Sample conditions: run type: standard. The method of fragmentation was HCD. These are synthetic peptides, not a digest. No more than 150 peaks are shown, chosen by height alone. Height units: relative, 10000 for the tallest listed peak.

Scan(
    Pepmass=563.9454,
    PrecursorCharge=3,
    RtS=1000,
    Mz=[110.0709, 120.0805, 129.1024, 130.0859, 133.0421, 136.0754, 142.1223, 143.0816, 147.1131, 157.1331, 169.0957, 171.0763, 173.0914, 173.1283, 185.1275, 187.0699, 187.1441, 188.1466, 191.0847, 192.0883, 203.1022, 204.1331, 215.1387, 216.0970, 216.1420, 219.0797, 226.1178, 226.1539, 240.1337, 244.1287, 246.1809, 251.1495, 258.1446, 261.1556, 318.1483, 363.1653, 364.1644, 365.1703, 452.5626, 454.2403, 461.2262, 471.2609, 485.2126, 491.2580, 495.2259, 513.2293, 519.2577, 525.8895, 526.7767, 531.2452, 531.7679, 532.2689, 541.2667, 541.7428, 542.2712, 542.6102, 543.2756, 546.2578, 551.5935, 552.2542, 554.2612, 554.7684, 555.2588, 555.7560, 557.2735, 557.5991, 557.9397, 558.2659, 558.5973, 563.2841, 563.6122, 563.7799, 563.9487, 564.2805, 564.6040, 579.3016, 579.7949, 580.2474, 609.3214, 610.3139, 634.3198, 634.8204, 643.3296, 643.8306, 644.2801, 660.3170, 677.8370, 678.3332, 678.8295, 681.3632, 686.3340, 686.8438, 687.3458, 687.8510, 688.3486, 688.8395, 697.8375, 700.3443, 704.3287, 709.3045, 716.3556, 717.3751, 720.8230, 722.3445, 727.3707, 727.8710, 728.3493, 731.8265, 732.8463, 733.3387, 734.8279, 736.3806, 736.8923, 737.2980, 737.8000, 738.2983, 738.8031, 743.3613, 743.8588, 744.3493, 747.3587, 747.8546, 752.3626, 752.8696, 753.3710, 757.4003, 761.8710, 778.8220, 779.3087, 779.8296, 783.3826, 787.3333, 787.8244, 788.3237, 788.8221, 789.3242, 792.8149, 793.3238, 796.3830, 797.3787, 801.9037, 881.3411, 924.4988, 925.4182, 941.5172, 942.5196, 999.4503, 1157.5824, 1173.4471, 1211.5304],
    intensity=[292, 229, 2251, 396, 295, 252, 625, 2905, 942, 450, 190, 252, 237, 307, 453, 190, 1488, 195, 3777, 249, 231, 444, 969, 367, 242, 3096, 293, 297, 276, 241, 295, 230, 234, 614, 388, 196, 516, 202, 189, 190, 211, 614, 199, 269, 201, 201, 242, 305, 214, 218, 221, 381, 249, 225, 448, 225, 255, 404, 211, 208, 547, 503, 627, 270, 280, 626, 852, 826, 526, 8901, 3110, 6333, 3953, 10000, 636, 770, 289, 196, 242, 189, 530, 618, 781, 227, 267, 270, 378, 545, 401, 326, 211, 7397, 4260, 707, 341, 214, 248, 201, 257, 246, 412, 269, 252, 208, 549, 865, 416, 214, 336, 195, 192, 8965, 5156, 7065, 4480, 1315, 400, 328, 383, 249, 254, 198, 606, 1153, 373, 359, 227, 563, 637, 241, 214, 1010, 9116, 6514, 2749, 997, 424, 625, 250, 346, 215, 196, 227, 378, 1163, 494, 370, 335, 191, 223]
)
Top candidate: SMVSQSEPKGNGNINK (confident)
Modified residues: none; Theoretical neutral mass: 1688.8152 Da; Precursor mass error: -0.5 ppm; Share of listed intensity explained: 33%; Bond coverage: 8 of 15; Order not fixed by the main ion series: S6-E7, P8-I14
Peak assignments: y1 (147.1131), y2 (261.1556), y9 (941.5172), y9²⁺ (471.2609), y11 (1157.5824), y11²⁺ (579.3016), y12²⁺ (643.3296), y13²⁺ (686.8438), y14²⁺ (736.3806), y14³⁺ (491.2580), y15²⁺ (801.9037), b2 (219.0797), b3 (318.1483), y1-H2O (129.1024), y1-NH3 (130.0859), y2-NH3 (244.1287), y9-NH3 (924.4988), y10-H2O²⁺ (526.7767), y12-H2O²⁺ (634.3198), y12-NH3²⁺ (634.8204), y13-H2O²⁺ (677.8370), y13-NH3²⁺ (678.3332), y14-H2O²⁺ (727.3707), y14-NH3²⁺ (727.8710), a2 (191.0847), precursor-H2O³⁺ (557.9397), precursor-NH3³⁺ (558.2659), precursor³⁺ (563.9487), int SQ (216.0970), int PK (226.1539), int PKGNG (454.2403), a2 M+1 (192.0883), precursor-NH3³⁺ M+1 (558.5973), y12²⁺ M+1 (643.8306), y13-NH3²⁺ M+1 (678.8295), y13²⁺ M+1 (687.3458), y13²⁺ M+2 (687.8510), y13²⁺ M+3 (688.3486), y9 M+1 (942.5196)